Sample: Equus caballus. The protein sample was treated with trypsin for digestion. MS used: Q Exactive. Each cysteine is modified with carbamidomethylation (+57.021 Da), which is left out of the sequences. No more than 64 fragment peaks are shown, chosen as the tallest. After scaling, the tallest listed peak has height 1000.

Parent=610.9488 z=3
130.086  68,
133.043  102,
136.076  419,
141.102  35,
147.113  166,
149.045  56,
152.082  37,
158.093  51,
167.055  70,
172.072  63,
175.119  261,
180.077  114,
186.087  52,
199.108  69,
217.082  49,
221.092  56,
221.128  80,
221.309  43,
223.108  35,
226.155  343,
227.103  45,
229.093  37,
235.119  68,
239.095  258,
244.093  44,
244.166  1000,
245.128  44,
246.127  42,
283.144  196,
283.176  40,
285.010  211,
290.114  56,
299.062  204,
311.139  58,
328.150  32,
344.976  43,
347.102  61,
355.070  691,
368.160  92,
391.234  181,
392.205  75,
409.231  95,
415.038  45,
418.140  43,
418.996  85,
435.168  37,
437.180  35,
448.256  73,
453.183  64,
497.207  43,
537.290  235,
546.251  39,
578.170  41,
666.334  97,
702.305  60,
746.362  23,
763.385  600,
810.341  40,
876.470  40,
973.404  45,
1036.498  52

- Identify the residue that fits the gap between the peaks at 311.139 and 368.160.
  Delta = 57.021; match: glycine (G) (residue mass 57.021).

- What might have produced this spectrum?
  FYGNGQQCLPEGAPHR
Reliability: near certain
Alternatives: none

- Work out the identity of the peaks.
  133.043 → imm C(cam)
136.076 → imm Y
158.093 → y1-NH3
175.119 → y1
229.093 → int(GNG)
283.144 → a2
311.139 → b2
368.160 → b3
392.205 → y3-NH3
409.231 → y3
537.290 → y5
666.334 → y6
746.362 → y7-NH3
763.385 → y7
876.470 → y8
1036.498 → y9